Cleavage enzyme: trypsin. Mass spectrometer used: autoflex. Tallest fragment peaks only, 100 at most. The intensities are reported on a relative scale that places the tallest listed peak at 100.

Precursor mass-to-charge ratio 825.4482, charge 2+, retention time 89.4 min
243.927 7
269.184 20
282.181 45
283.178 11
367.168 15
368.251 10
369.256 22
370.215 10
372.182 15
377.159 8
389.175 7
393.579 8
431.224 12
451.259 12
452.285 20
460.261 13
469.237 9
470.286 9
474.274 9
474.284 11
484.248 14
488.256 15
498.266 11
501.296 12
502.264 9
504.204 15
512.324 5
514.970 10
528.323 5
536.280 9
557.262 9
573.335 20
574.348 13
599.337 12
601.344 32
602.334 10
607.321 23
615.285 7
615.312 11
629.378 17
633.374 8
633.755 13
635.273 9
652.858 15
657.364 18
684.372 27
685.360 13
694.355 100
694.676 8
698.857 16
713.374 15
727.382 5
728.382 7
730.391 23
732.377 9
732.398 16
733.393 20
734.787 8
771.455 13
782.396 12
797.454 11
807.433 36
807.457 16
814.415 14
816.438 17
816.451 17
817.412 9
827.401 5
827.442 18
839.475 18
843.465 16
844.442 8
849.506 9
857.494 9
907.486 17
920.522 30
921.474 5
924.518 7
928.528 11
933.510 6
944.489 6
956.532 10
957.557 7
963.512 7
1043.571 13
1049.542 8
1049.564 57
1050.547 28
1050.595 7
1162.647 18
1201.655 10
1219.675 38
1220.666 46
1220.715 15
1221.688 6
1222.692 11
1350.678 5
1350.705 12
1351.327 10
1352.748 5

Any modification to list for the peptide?
No, none to report.

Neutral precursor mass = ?
The value is 1648.882 Da, the product of (m/z − 1.00728) and 2.

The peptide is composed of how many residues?
It contains 15 residues.

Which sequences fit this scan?
VSLMGLEILSAFVDR 0.99

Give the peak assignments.
ion	m/z
y4	536.280
y5	607.321
y6	694.355
y7	807.433
y8	920.522
y9	1049.564
y10	1162.647
y11	1219.675
y12	1350.705
y13²⁺	732.398
b4	431.224
b5	488.256
b6	601.344
b7	730.391
b8	843.465
b9	956.532
b10	1043.571
y3-NH3	372.182
y11-H2O	1201.655
b3-H2O	282.181
a5	460.261
prec-H2O²⁺	816.451

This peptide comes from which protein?
Isoform 3 of CLIP-associating protein 2 (CLASP2, O75122-3), residues 66 to 80.

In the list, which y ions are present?
y4, y5, y6, y7, y8, y9, y10, y11, y12 and y13.

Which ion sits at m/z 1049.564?
The peak at m/z 1049.564 belongs to y9, i.e. the last 9 residues (EILSAFVDR), charge 1+.